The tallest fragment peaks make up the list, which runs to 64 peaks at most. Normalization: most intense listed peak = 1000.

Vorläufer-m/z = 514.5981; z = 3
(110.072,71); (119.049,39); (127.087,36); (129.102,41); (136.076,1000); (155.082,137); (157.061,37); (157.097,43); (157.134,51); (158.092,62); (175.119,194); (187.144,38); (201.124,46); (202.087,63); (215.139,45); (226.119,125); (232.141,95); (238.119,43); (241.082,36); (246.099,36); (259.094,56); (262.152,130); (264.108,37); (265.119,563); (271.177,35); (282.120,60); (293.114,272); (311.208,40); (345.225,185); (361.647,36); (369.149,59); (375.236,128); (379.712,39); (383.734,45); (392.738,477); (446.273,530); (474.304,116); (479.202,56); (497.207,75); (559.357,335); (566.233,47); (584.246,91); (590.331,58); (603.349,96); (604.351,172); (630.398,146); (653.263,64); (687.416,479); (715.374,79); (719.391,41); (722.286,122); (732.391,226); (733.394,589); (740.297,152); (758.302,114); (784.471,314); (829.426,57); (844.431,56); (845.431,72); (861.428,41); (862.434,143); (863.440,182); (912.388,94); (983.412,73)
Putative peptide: GSHSQSSSPGALTLGR 0.99
Mods: none
Monoisotopic mass: 1540.7594 Da
Intensity explained: 47%
Source protein: Synapsin-1 (Syn1, O88935)
Location: 431-446
Protein's organism: Mus musculus
Stretches of unproven order: G1-H3
Peak labels: immonium H 110.072 | PG-CO internal 127.087 | PG internal 155.082 | y1-NH3 158.092 | y1 175.119 | LT-CO internal 187.144 | LT internal 215.139 | PGA internal 226.119 | y2 232.141 | b3-H2O 264.108 | y5-H2O 2+ 271.177 | b3 282.120 | y3 345.225 | b4 369.149 | y8-H2O 2+ 383.734 | y8 2+ 392.738 | y4 446.273 | b5-H2O 479.202 | b5 497.207 | y5 559.357 | b6-H2O 566.233 | b6 584.246 | y6 630.398 | b7-H2O 653.263 | y7 687.416 | b8-H2O 740.297 | b8 758.302 | y8 784.471 | b10 912.388 | b11 983.412

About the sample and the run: The material is from Mus musculus. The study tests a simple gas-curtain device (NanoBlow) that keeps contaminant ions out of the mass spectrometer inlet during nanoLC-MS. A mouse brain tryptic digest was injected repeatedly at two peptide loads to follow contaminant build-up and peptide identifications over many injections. Experimental condition: material: brain tryptic digest; dose: 100 ng peptide injected. The proteins had been digested by trypsin. MS instrument: Q Exactive | fragmentation: HCD.